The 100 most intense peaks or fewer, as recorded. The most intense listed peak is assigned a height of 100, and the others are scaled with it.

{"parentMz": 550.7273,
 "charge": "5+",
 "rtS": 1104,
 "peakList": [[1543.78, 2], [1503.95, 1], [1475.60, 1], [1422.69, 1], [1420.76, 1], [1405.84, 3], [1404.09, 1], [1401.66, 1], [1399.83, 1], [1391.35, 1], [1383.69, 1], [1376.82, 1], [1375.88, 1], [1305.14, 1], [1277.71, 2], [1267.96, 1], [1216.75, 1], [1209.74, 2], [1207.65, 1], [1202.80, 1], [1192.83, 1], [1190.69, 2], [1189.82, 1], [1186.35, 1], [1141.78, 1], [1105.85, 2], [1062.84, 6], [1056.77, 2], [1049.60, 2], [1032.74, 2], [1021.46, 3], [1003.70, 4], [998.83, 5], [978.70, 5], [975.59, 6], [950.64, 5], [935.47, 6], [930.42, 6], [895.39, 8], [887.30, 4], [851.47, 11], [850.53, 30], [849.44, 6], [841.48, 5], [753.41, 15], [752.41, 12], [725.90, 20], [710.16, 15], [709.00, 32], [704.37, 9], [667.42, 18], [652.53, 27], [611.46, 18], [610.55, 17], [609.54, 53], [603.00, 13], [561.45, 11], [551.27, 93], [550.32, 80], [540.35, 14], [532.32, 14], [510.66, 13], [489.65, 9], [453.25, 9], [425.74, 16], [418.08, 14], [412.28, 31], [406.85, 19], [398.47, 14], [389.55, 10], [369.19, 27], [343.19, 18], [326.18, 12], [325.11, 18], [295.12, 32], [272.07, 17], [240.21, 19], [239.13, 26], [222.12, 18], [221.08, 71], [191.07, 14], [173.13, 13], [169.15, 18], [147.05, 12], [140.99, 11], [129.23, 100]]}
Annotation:
- 147.05: y1
- 412.28: y4
- 540.35: y6
- 611.46: y7
- 753.41: y9
- 850.53: y10
- 425.74: y10 2+
- 1049.60: y12
- 609.54: y14 2+
- 406.85: y14 3+
- 652.53: y22 3+
- 343.19: b3
- 221.08: b4 2+
- 667.42: b6
- 398.47: b7 2+
- 603.00: b12 2+
- 950.64: b19 2+
- 129.23: y1-H2O
- 325.11: b3-H2O
- 1003.70: b10-NH3
- 851.47: y10 isotope
Interpretation: KDVPVKKPAGPSISKPAAKPAAAGAPPAK, near certain, 99%
Elemental formula: C125H213N35O34
Theoretical neutral mass: 2748.6014 Da
Precursor mass error: -0.5 ppm
Bonds covered: 13 of 28
Protein match: Myosin light chain 6B (MYL6B, P14649)
Residues: 5-33
Protein's organism: Homo sapiens
Observed mass: 2748.600 Da

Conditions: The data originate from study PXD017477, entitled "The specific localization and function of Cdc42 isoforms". The sample originates from Homo sapiens. Sample details: strain: HEK; material: cell lysate; extract: GFP-Trap immunoprecipitation, on-bead trypsin/LysC digest; time: 2 days after transfection. Proteins were digested with trypsin. These are HCD spectra acquired on Orbitrap Fusion. The fragment scans are low resolution (about ±0.5 m/z).